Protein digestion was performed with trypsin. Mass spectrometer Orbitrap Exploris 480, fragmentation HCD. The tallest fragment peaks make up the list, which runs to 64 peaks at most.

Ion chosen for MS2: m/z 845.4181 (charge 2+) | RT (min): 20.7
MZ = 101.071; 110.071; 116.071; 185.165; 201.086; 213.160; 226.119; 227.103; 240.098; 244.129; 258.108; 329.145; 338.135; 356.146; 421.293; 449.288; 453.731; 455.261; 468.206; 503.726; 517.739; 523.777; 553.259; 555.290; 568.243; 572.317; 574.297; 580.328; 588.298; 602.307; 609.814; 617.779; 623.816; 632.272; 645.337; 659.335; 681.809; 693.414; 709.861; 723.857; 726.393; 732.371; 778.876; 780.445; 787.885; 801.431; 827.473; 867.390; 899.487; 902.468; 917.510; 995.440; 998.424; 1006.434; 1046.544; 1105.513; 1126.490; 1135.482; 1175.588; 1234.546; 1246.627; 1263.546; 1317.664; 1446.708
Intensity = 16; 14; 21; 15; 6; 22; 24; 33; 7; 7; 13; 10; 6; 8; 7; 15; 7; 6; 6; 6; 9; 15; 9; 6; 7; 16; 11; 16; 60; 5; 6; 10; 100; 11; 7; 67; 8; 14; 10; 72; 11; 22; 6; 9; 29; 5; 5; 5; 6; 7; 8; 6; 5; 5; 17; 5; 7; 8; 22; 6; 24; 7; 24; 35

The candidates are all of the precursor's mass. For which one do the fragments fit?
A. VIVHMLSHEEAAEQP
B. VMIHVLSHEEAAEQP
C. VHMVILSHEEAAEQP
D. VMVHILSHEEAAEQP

Option: A; peptide: VIVHMLSHEEAAEQP.

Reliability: 99%
Peak labels: immonium Q 101.071, immonium H 110.071, y1 116.071, a2 185.165, int(EA) 201.086, b2 213.160, y2-H2O 226.119, y2-NH3 227.103, int(EQ-H2O) 240.098, y2 244.129, int(EQ) 258.108, int(AEQ) 329.145, y3-NH3 356.146, a4 421.293, b4 449.288, b9++ 523.777, b5 580.328, b10++ 588.298, b11++ 623.816, b12++ 659.335, b6 693.414, b13++ 723.857, b14-H2O++ 778.876, b7 780.445, b14++ 787.885, b8-H2O 899.487, b8 917.510, b9 1046.544, b10 1175.588, b11 1246.627, b12 1317.664, b13 1446.708